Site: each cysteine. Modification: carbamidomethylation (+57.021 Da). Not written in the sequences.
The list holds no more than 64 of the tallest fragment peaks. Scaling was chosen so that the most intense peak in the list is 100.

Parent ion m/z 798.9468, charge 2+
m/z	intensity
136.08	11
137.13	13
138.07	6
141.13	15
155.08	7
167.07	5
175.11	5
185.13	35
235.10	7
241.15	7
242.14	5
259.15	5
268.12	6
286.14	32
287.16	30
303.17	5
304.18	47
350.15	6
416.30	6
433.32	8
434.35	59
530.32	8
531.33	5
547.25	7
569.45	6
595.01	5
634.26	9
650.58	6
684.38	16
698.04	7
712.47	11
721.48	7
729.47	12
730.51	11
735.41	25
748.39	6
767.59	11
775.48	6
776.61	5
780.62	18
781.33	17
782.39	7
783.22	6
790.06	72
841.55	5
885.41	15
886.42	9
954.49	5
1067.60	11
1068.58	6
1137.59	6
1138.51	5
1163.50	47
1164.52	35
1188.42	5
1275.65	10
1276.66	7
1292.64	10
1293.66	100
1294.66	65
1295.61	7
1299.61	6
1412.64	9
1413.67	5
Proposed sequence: HR(+10)PELIEYDK(+8)LR(+10)
Assignment confidence: 98%
Next best: nothing close
Elemental formula: C52[13C]18H113N11[15N]10O20 | Calculated monoisotopic mass: 1595.8778 Da | Bond coverage: 8 of 11 | Source protein: Alpha-actinin-4 (ACTN4, O43707) | Position in protein: 205-216
Fragment ions:
imm. Y	136.08
y1-H2O+	167.07
y1+	185.13
b2-H2O+	286.14
b2+	304.18
y3-H2O+	416.30
y3+	434.35
b4+	530.32
y5+	712.47
y11-H2O++	721.48
precursor-H2O++	790.06
y6+	841.55
b7+	885.41
b7+ isotope	886.42
y7+	954.49
y8+	1067.60
y8+ isotope	1068.58
b9+	1163.50
b9+ isotope	1164.52
y10-H2O+	1275.65
y10+	1293.66
y10+ isotope	1294.66
b10+	1299.61
b11+	1412.64
b11+ isotope	1413.67

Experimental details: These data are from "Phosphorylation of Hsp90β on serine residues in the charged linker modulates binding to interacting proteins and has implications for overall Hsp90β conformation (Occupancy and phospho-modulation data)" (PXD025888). Species of origin: Homo sapiens. Instrument for these spectra: Orbitrap Fusion. MS2 resolution: low (0.5 m/z tolerance).